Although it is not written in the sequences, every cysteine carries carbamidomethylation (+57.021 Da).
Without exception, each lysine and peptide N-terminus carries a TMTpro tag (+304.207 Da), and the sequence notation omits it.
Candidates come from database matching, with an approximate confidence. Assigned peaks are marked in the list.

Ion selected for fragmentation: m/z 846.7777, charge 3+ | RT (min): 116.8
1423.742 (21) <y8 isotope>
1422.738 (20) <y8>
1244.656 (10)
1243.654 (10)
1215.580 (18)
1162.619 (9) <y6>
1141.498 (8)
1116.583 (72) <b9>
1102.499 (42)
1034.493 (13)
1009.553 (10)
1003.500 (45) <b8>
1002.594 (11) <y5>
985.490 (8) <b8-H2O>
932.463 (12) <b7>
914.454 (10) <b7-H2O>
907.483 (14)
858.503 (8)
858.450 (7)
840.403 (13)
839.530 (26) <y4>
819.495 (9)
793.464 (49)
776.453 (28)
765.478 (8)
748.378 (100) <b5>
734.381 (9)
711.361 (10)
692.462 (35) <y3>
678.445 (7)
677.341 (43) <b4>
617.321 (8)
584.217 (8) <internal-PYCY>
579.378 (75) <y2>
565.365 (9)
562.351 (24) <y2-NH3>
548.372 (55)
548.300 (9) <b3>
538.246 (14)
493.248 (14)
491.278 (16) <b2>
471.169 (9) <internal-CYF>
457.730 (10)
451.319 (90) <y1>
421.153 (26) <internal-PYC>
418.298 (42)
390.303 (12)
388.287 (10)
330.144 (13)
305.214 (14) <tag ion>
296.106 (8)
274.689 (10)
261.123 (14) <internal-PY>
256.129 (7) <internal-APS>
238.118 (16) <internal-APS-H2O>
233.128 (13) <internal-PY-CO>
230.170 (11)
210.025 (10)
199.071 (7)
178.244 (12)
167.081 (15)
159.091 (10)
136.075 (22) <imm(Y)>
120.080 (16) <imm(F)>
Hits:
- ADGEAPSALPYCYFLQK [99%]
Molecular formula: C104[13C]14H178N22[15N]4O33S
Error: -0.3 ppm
Matched intensity: 59%
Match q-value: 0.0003
Protein match: Isoform 2 of Elongation factor 1-delta (EEF1D, P29692-2)
Protein positions: 294-310
Order taken from the database: A1-D2, P6-S7, P10-Y11

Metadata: In terms of species, the sample is from Homo sapiens. Experimental condition: strain: GSC456; material: glioblastoma stem cells; health: glioblastoma; fraction: 04. Digestion protease: trypsin. These are HCD spectra acquired on Orbitrap Fusion Lumos.